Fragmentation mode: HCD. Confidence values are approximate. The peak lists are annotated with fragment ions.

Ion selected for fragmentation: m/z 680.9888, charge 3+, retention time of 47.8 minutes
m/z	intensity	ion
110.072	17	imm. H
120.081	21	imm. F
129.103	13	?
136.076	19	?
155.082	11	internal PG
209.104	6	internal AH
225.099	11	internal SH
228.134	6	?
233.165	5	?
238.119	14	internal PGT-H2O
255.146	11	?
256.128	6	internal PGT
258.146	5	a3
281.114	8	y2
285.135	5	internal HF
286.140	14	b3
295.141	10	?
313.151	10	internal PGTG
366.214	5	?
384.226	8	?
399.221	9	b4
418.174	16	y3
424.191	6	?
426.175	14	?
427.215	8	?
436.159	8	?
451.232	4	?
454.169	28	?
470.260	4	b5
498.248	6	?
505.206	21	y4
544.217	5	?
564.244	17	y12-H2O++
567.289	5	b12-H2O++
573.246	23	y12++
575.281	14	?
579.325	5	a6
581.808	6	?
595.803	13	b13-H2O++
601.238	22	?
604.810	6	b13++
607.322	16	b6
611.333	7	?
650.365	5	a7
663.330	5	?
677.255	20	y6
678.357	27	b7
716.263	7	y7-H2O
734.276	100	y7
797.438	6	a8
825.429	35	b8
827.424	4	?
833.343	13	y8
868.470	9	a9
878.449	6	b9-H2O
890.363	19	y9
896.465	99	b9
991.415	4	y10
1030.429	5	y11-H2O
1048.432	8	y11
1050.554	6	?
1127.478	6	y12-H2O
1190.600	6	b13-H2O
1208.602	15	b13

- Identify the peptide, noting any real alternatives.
  DGLLAHAFAPGTGVGGDSHFD (confidence 99%)

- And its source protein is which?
  72 kDa type IV collagenase (MMP2, P08253), residues 188 to 208.

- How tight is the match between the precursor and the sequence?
  m/z (calc) = 680.9852; error = +5.3 ppm.